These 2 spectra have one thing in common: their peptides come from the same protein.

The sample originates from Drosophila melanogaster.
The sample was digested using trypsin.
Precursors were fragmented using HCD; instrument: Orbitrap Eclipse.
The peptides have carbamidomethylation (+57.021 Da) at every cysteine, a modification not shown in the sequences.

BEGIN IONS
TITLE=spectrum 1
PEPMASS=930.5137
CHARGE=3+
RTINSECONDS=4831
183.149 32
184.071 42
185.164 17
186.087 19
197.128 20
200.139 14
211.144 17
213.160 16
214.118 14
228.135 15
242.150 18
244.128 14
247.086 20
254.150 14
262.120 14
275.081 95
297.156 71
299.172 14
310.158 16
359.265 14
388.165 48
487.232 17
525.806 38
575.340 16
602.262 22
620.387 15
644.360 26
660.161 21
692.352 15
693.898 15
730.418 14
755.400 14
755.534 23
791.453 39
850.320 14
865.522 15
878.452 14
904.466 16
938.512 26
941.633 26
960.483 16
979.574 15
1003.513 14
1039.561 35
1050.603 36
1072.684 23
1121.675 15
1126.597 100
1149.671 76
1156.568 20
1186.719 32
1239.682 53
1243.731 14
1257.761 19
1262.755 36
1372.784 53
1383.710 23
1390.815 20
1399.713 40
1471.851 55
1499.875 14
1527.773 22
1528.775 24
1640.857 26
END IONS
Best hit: LRPNLGTLNAVLQCISTFGNFKVAR
Confidence: 0.99
Ion assignments: 620.387 y5, 791.453 y7 +GN, 938.512 y8 +F, 1039.561 y9 +T, 1126.597 y10 +S, 1239.682 y11 +I, 1399.713 y12 +C, 1527.773 y13 +Q, 1640.857 y14 +L, 865.522 b8, 979.574 b9 +N, 1050.603 b10 +A, 525.806 b10 2+, 1149.671 b11 +V, 575.340 b11 2+, 1262.755 b12 +L, 1390.815 b13 +Q, 1121.675 a11, 299.172 int LNA, 1528.775 y13 M+1

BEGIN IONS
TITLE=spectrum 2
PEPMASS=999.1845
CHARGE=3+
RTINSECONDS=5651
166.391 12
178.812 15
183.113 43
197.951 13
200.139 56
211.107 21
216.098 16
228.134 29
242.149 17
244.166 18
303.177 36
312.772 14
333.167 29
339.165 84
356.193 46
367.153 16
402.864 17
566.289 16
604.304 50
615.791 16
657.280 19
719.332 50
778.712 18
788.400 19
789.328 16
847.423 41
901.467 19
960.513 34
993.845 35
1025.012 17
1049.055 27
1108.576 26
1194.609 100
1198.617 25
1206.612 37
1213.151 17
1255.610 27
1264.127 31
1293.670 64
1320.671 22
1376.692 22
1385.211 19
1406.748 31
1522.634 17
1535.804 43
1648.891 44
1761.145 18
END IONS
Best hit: QVQLDTNTFNSVIEIVSFLKDTAEQR
Confidence: 0.99
Ion assignments: 303.177 y2 +QR, 604.304 y5 +TAE, 719.332 y6 +D, 847.423 y7 +K, 960.513 y8 +L, 1194.609 y10 +SF, 1293.670 y11 +V, 1406.748 y12 +I, 1535.804 y13 +E, 1648.891 y14 +I, 1206.612 y21 2+, 1264.127 y22 2+ +D, 1320.671 y23 2+ +L, 228.134 b2 +QV, 356.193 b3 +Q, 1255.610 y22-NH3 2+, 211.107 b2-NH3, 339.165 b3-NH3, 566.289 b5-H2O, 200.139 a2, 216.098 int TN, 242.149 int QL

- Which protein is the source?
  Small ribosomal subunit protein mS39 (Ptcd3, A1Z9A8).

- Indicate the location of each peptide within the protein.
  QVQLDTNTFNSVIEIVSFLKDTAEQR (256-281), LRPNLGTLNAVLQCISTFGNFKVAR (297-321).

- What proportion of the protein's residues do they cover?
  Residue count: 51 covered of 652 total (8%).